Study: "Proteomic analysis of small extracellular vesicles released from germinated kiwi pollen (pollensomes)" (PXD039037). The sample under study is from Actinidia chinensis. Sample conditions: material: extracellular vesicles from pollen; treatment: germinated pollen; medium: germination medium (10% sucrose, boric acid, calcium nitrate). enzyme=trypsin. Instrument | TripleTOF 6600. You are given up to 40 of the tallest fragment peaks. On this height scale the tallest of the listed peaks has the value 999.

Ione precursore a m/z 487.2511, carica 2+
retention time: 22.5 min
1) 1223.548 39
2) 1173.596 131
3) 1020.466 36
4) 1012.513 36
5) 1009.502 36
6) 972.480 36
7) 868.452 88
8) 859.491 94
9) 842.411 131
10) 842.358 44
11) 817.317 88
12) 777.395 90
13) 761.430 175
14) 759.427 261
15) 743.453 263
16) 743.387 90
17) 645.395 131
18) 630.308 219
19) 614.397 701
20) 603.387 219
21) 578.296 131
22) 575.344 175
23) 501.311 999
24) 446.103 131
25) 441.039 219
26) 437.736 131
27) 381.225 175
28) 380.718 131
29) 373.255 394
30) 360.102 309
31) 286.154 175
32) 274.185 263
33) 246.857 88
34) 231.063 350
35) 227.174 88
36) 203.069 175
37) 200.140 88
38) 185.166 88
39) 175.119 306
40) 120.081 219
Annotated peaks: y1 +R 175.119 | y2 +V 274.185 | y3 +V 373.255 | y4 +Q 501.311 | y5 +I 614.397 | y6 +E 743.453 | b2 +DD 231.063 | b3 +E 360.102 | a2 203.069
Best match: DDEIQVVR (99%)
Chemical formula: C40H68N12O16; Intensity explained: 50%; Measured neutral mass: 972.488 Da